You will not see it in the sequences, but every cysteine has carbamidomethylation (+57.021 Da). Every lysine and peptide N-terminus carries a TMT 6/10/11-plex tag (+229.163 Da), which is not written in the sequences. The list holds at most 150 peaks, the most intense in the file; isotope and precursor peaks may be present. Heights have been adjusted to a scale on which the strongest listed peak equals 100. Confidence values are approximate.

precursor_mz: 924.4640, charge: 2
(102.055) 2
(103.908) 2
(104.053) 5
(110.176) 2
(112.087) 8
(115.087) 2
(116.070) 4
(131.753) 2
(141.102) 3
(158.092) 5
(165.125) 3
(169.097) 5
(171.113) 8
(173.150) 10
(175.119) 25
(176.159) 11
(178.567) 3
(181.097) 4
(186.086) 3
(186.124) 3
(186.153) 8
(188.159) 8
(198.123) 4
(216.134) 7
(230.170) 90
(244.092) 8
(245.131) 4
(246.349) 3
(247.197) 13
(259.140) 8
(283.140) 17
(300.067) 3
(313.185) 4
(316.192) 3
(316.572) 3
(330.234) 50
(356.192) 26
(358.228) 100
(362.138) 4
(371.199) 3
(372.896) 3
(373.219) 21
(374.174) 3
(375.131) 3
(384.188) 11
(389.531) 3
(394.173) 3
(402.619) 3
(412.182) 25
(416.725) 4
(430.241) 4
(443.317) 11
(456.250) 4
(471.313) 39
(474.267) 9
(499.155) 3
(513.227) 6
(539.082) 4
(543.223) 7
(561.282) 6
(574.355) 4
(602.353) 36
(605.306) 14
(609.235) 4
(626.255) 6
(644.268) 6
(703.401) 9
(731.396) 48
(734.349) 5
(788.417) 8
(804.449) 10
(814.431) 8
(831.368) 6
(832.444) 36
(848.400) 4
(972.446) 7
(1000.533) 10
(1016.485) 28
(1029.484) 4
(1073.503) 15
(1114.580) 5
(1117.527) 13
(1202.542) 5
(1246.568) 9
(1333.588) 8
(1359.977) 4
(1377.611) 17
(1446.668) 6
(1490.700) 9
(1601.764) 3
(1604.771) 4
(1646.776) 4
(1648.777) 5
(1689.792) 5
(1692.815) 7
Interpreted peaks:
mz,ion
175.119,y1+
373.219,y3+
474.267,y4+
605.306,y5+
734.349,y6+
848.400,y7+
1016.485,y9+
1117.527,y10+
1246.568,y11+
1377.611,y12+
1490.700,y13+
358.228,b1+
471.313,b2+
602.353,b3+
731.396,b4+
832.444,b5+
1000.533,b7+
1114.580,b8+
158.092,y1-NH3+
259.140,y2-NH3+
356.192,y3-NH3+
831.368,y7-NH3+
814.431,b5-H2O+
330.234,a1+
443.317,a2+
574.355,a3+
703.401,a4+
804.449,a5+
141.102,internal-PA-CO
169.097,internal-PA
186.086,internal-AN
244.092,internal-NE
245.131,internal-LM
283.140,internal-PAN
362.138,internal-MET
374.174,internal-LME
375.131,internal-NEM
384.188,internal-TPAN
412.182,internal-PANE
543.223,internal-PANEM
644.268,internal-PANEMT
102.055,immonium E
104.053,immonium M
112.087,immonium R-NH3
230.170,tag ion
Candidate peptides:
1. QLMETPANEMTPTR (confidence 99%)
Error: +0.8 ppm | Intensity explained: 76% | Backbone bonds with an ion: 11 of 13 | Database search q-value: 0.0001 | Taxon: Homo sapiens | Order not fixed by the main ion series: P6-A7, P12-T13

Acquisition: Sample organism: Homo sapiens. Conditions of this sample: material: secretome (cell culture supernatant). The sample was digested using trypsin. MS/MS acquired on Q Exactive.